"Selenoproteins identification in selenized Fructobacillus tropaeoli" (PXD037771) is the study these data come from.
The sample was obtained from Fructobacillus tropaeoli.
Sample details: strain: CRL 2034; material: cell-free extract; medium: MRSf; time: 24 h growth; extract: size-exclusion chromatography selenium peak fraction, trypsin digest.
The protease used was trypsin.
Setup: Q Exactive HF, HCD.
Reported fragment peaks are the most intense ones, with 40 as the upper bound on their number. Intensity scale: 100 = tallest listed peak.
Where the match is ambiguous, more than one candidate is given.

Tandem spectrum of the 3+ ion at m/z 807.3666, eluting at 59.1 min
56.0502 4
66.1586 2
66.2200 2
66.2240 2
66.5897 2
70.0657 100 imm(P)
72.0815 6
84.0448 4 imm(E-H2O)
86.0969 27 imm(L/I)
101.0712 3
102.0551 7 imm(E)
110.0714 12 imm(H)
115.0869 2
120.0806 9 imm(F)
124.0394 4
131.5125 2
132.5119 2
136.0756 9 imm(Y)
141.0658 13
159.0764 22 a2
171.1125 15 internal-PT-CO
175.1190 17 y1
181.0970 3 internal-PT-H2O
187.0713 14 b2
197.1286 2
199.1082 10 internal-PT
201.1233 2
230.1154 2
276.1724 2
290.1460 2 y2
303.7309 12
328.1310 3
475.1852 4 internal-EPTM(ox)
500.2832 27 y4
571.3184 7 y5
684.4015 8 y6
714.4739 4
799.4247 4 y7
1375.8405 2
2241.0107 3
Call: GEPTM(ox)ELNDHGNYFDLAPLDR (90%)
PTMs: oxidation on M5
Mass error: +1.2 ppm
Explained intensity: 80%
Bonds covered: 7 of 20
Protein: Glutamine synthetase (FTRO_0021440, A0A3F3GY18)
Observed mass: 2419.078 Da
Order not fixed by the main ion series: G1-E2, P3-F14, P18-L19